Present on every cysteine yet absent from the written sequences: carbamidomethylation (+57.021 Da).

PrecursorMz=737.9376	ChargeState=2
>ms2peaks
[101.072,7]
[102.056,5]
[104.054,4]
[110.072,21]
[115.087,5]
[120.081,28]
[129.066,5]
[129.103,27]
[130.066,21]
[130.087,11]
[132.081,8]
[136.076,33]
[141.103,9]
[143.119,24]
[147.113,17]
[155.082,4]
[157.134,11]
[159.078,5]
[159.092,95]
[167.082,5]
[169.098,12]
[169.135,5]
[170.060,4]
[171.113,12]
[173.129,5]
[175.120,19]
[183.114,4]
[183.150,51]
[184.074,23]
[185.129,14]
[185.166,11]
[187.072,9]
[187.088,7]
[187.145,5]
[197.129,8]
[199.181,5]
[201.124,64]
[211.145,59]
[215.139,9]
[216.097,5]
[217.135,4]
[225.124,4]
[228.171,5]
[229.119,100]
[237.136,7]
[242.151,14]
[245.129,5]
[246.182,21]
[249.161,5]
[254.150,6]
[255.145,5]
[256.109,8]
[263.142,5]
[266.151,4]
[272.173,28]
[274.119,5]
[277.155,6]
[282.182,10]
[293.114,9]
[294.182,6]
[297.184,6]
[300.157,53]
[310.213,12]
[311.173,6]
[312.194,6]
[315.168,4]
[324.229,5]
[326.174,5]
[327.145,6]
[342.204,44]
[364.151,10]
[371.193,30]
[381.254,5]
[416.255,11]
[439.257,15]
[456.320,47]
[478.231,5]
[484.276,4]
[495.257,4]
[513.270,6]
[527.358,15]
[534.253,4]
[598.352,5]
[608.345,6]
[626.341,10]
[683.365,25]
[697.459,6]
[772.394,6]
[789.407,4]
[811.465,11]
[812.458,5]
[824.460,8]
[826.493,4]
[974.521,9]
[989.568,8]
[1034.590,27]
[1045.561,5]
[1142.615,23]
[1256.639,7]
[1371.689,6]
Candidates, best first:
- DILVPLTNSLYVK, probability 0.90
Theoretical neutral mass: 1473.8443 Da; Matched intensity: 28%; Cleavages seen: 6 of 12; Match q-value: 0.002; Taxon: Neurospora crassa; Observed mass: 1473.861 Da; Stretches of unproven order: D1-I2, P5-L6, T7-Y11
Peak assignments:
147.113  y1
246.182  y2
824.460  y7
1034.590  y9
229.119  b2
342.204  b3
129.103  y1-H2O
130.087  y1-NH3
228.171  y2-H2O
201.124  a2
294.182  int PLT-H2O
310.213  int LVP
312.194  int PLT
315.168  int NSL
478.231  int NSLY
513.270  int PLTNS
136.076  immonium Y

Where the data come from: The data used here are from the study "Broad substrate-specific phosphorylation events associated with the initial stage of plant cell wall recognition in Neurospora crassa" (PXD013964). Derived from Neurospora crassa. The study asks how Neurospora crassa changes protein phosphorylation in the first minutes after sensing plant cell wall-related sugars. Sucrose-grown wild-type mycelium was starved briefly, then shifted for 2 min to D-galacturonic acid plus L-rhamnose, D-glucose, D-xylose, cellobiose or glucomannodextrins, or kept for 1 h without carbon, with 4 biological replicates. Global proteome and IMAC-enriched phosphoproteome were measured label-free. Conditions of this sample: strain: FGSC 2489; genotype: wild type; medium: Vogel's salts, pre-grown on 2% sucrose; treatment: cellobiose; dose: 0.5%; time: 2 minute. For digestion, trypsin was used. MS instrument: Q Exactive.